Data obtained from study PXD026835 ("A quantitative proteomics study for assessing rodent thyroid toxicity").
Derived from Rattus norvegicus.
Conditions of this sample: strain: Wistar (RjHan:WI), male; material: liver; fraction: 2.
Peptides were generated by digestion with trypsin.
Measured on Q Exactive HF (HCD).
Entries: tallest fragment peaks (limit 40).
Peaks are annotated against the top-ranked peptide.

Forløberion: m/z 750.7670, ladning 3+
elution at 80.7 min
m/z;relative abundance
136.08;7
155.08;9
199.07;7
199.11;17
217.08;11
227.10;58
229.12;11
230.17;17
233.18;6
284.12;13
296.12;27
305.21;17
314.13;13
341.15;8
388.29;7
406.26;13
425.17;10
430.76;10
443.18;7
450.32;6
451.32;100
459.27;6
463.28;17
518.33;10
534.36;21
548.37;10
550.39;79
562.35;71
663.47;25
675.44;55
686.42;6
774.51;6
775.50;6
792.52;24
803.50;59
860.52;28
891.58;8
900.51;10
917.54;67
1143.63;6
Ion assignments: y1 +K(tmtpro) at 451.32 | y2 +V at 550.39 | y3 +I at 663.47 | y4 +E at 792.52 | y5 +V at 891.58 | b1 +(tmtpro)-T at 406.26 | b2 +G at 463.28 | b3 +V at 562.35 | b4 +L at 675.44 | b5 +Q at 803.50 | b6 +G at 860.52 | b7 +G at 917.54 | b9 +PE at 1143.63 | y4-18 at 774.51 | b7-17 at 900.51 | a3 at 534.36 | a5 at 775.50 | internal GP at 155.08 | internal ES-18 at 199.07 | internal PE-28 at 199.11 | internal ES at 217.08 | internal PE at 227.10 | internal EV at 229.12 | internal GPE at 284.12 | internal PES-18 at 296.12 | internal PES at 314.13 | internal GGPE at 341.15 | internal PESE at 443.18 | whole tag at 305.21
Possible identities:
  (tmtpro)-TGVLQGGPESEVEIVK(tmtpro) | 99%
Modified residues: a TMTpro tag on the N-terminus and a TMTpro tag on K16
Chemical formula: C87[13C]14H170N20[15N]4O32
Precursor error: +1.2 ppm
Bonds covered: 13 of 15
From protein: Pyruvate kinase PKLR (Pklr, P12928)
Neutral mass: 2249.279 Da
Order not fixed by the main ion series: P8-E9, S10-E11